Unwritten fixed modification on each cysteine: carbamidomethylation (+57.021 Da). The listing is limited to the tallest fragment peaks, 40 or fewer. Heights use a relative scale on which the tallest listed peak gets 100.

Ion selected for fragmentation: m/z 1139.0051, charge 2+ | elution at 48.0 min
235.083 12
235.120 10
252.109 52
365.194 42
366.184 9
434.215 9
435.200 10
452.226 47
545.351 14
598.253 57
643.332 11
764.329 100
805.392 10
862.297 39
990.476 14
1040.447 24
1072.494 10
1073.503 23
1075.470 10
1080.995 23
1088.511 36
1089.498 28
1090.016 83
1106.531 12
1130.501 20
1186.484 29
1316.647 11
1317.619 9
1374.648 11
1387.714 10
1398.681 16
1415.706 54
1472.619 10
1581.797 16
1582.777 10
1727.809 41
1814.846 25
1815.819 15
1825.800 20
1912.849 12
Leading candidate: NHLSPQQGGATPQVPS(ph)PCCR(+6)
Chance of being right: 99%
Modified residues: phosphorylation on S16 and a heavy SILAC label on R20; Theoretical neutral mass: 2275.9923 Da; Error: +1.5 ppm; Backbone bonds with an ion: 9 of 19; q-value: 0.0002; From protein: Sentrin-specific protease 3 (SENP3, Q9H4L4); Position in protein: 166-185; Protein's organism: Homo sapiens
Assigned peaks:
235.083 12 b2-NH3
235.120 10 unassigned
252.109 52 b2
365.194 42 b3
366.184 9 unassigned
434.215 9 b4-H2O
435.200 10 b4-NH3
452.226 47 b4
545.351 14 unassigned
598.253 57 y4
643.332 11 unassigned
764.329 100 y6-H3PO4
805.392 10 b7
862.297 39 y6
990.476 14 b10
1040.447 24 unassigned
1072.494 10 unassigned
1073.503 23 b11-H2O
1075.470 10 unassigned
1080.995 23 unassigned
1088.511 36 y9-H3PO4
1089.498 28 unassigned
1090.016 83 precursor-H3PO4++
1106.531 12 unassigned
1130.501 20 precursor-NH3++
1186.484 29 y9
1316.647 11 b13
1317.619 9 y12-H3PO4
1374.648 11 y13-H3PO4
1387.714 10 a14
1398.681 16 b14-NH3
1415.706 54 b14
1472.619 10 y13
1581.797 16 unassigned
1582.777 10 unassigned
1727.809 41 y16-H3PO4
1814.846 25 y17-H3PO4
1815.819 15 unassigned
1825.800 20 y16
1912.849 12 unassigned

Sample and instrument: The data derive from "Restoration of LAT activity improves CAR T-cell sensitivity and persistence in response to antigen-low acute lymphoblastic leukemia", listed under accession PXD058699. Sample from Homo sapiens. Recorded for this sample: strain: Jurkat (CD22BBz CAR clone) co-incubated with NALM6; material: cells; time: 15 min co-incubation; extract: phosphopeptides (TiO2 and Fe-NTA enrichment); fraction: high pH fraction 6. Proteins were cut into peptides with trypsin. Mass spectrometer: Q Exactive HF-X. Fragmentation method: HCD.